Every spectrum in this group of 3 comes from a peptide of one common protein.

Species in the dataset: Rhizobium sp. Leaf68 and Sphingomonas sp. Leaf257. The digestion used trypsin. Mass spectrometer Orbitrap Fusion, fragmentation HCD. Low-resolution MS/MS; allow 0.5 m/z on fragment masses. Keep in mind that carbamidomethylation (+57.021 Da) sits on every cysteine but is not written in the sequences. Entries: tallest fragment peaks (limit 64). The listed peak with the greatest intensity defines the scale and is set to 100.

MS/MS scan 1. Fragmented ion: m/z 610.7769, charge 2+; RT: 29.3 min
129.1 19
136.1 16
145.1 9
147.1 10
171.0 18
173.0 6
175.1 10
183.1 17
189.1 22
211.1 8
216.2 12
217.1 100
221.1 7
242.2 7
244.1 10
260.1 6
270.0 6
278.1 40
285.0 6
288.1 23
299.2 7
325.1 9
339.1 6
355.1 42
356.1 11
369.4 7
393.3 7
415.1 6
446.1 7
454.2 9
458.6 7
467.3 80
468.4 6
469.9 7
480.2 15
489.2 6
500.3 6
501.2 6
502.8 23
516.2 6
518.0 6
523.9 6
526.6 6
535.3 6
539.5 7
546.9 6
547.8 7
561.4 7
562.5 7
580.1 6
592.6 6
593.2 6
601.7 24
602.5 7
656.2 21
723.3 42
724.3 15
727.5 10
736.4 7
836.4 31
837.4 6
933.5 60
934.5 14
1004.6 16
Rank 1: TDAPLNESDMK
Confidence: firm, 99%
Peak labels: b2 = 217.1; y8++ = 467.3; y8 = 933.5; y6 = 723.3; y2 = 278.1; y7 = 836.4; prec-H2O++ = 601.7; y9++ = 502.8; b3 = 288.1; a2 = 189.1; y1-H2O = 129.1; y9 = 1004.6; y4 = 480.2; y8 isotope = 934.5; y1 = 147.1; y3 = 393.3; b3-H2O = 270.0; y7 isotope = 837.4

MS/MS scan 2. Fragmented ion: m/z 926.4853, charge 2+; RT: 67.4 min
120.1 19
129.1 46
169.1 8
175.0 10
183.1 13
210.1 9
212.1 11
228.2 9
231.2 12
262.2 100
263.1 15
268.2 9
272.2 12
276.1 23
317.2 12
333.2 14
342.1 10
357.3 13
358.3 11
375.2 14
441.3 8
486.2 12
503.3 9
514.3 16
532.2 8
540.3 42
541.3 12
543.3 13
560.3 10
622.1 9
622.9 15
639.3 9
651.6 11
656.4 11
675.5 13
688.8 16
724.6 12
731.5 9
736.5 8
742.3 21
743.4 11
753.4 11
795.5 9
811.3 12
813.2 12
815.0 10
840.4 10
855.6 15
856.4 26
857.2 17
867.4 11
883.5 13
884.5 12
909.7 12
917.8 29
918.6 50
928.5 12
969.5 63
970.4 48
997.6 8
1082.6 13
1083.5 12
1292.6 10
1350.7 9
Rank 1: KVFQGPLILNSDYDSR
Confidence: firm, 99%
Peak labels: y2 = 262.2; y8 = 969.5; y8 isotope = 970.4; y4 = 540.3; prec-H2O++ = 917.8; y7 = 856.4; y6 = 742.3; imm F = 120.1; b3 = 375.2; y12++ = 675.5; b3-H2O = 357.3; b5-NH3 = 543.3; b8 = 883.5; y9 = 1082.6; b4-NH3 = 486.2; y4 isotope = 541.3; y14++ = 813.2; b7-NH3 = 753.4; y6 isotope = 743.4; y1 = 175.0; y11 = 1292.6; b5 = 560.3; b2-H2O = 210.1; b4 = 503.3; b6-H2O = 639.3; b2 = 228.2; a5 = 532.2

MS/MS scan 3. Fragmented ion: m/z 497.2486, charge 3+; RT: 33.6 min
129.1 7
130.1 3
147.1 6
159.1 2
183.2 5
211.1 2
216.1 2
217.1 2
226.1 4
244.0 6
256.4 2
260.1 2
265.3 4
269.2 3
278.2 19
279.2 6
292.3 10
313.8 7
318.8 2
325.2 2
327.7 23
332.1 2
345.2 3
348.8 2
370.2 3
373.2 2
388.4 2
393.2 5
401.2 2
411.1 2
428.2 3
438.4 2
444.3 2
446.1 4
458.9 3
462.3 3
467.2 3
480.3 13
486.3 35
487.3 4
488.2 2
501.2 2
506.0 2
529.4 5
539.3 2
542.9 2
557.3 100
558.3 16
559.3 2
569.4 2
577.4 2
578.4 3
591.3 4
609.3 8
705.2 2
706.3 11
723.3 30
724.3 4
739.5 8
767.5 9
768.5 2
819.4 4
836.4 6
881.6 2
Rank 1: LRTDAPLNESDMK
Confidence: firm, 99%
Peak labels: b5 = 557.3; b4 = 486.3; y6 = 723.3; b6++ = 327.7; y2 = 278.2; b5 isotope = 558.3; y4 = 480.3; y6-NH3 = 706.3; b7 = 767.5; y5 = 609.3; y1-H2O = 129.1; y1 = 147.1; y7 = 836.4; y3 = 393.2; b4 isotope = 487.3; y6 isotope = 724.3; y7-NH3 = 819.4; y5-H2O = 591.3; y4-H2O = 462.3; y8++ = 467.2; b5-H2O = 539.3; b9++ = 506.0; b8 = 881.6; b7 isotope = 768.5

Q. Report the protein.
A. Alkene reductase (N4G62_09990, A0ABU5LRM7, Sphingomonas sanguinis).

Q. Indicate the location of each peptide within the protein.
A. KVFQGPLILNSDYDSR (283-298), LRTDAPLNESDMK (329-341), TDAPLNESDMK (331-341).

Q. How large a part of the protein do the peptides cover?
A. 29 of 364 residues; coverage 8%.